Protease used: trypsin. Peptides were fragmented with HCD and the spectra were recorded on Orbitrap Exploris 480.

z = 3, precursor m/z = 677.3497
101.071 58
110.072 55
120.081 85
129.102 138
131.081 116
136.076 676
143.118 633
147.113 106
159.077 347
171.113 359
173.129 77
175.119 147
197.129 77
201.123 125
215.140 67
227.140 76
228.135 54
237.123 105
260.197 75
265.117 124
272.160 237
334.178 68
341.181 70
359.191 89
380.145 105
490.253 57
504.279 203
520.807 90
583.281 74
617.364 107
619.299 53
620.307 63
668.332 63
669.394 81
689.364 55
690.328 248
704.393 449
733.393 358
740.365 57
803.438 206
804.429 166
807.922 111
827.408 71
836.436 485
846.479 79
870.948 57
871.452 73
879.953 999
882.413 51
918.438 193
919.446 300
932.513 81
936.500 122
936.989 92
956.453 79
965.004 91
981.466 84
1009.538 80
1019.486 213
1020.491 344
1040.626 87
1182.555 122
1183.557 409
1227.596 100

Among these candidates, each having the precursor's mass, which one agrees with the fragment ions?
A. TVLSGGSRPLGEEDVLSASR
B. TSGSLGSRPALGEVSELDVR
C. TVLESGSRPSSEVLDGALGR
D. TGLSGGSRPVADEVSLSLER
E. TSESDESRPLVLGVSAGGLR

Final answer: D, TGLSGGSRPVADEVSLSLER. How many b and y ions does each candidate match? 3 for A, 2 for B, 3 for C, 14 for D and 2 for E.

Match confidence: 90%
Marked peaks: 131.081 = a2, 159.077 = b2, 175.119 = y1, 272.160 = b3, 341.181 = b4-H2O, 359.191 = b4, 504.279 = y4, 617.364 = y5, 704.393 = y6, 807.922 = y15^2, 836.436 = y16^2, 870.948 = y17-H2O^2, 871.452 = y17-H2O^2 13C, 879.953 = y17^2, 932.513 = y8, 936.500 = y18^2, 965.004 = y19^2, 1227.596 = b13
Apparently also in the isolation window: AVYTDIAEDDLK (2+, m/z 676.83): 147.113 = y1, 171.113 = b2, 260.197 = y2, 334.178 = b3, 490.253 = y4, 690.328 = y6, 918.438 = y8, 1019.486 = y9, 1182.555 = y10